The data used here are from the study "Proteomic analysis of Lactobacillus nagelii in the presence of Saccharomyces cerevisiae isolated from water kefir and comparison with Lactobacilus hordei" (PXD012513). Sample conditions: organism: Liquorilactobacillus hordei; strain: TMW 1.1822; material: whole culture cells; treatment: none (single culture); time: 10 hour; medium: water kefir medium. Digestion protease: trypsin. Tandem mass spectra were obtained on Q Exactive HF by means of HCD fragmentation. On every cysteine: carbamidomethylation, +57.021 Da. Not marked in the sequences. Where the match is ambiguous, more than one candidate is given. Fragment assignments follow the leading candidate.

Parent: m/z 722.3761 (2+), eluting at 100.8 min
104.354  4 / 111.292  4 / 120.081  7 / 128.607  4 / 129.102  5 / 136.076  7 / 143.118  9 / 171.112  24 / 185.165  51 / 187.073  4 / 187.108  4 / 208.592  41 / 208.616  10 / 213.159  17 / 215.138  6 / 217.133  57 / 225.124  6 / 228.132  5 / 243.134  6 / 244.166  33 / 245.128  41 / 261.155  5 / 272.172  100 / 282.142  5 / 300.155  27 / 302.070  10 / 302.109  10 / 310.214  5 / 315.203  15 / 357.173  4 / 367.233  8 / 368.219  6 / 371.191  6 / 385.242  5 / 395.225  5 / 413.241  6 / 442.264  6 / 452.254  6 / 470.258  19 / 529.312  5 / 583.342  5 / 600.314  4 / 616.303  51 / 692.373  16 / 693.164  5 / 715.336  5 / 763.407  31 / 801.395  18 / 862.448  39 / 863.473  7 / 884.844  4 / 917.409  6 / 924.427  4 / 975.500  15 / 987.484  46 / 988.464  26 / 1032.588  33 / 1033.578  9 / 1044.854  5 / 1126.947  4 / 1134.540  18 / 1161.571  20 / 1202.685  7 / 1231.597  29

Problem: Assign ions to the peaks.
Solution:
- a2, 185.17
- y10++, 616.30
- y8, 987.48
- y2, 244.17
- y10, 1231.60
- y7, 801.40
- y9, 1134.54
- b2, 213.16
- y3, 315.20
- imm(F), 120.08
- b3, 310.21
- y1-H2O, 129.10

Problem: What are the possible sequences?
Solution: VIPFWEDEIAPK 99%
Probably co-isolated: VALGELFDVNDPR, 2+, precursor 722.88. Ions: b2 171.11, y2 272.17, b5 470.26, b6 583.34, y5 600.31, y6 715.34